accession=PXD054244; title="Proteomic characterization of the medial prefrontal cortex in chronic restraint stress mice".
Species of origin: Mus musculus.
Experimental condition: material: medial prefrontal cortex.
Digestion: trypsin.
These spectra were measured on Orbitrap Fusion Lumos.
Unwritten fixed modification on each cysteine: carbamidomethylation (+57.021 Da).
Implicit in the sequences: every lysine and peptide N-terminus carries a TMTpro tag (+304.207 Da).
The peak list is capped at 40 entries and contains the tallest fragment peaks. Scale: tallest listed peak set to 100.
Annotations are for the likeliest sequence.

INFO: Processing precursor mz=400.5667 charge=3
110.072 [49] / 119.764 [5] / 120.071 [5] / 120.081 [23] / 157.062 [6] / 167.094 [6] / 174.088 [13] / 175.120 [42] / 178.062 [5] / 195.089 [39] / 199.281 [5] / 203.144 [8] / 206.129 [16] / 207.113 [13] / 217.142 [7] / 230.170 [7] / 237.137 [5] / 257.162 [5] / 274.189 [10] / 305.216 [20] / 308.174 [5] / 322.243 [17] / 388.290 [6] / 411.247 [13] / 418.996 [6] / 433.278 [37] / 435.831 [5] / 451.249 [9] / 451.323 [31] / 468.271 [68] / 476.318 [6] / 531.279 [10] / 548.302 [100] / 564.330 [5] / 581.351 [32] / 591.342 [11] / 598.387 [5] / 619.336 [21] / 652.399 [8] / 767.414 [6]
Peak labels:
y1 +R: 175.120
y2 +V: 274.189
y3 +H: 411.247
y3++: 206.129
y4 +G: 468.271
y5 +L: 581.351
y6 +A: 652.399
y7 +D: 767.414
b1 +Q: 433.278
b2 +D: 548.302
b3 +A: 619.336
y2-NH3: 257.162
y4-NH3: 451.249
y5-NH3: 564.330
b2-NH3: 531.279
a3: 591.342
internal GH-CO: 167.094
internal GH: 195.089
internal HV: 237.137
internal LGH: 308.174
imm H: 110.072
tag ion: 305.216
Peptide: QDALGHVR
Posterior probability: 99%
Modifications: only the fixed ones
Precursor mass error: +3.3 ppm
Explained intensity: 75%
Bond coverage: 7 of 7
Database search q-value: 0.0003
Protein: 1-acyl-sn-glycerol-3-phosphate acyltransferase epsilon (Agpat5, Q9D1E8)
Protein positions: 109-116
Protein's organism: Mus musculus
Stretches of unproven order: none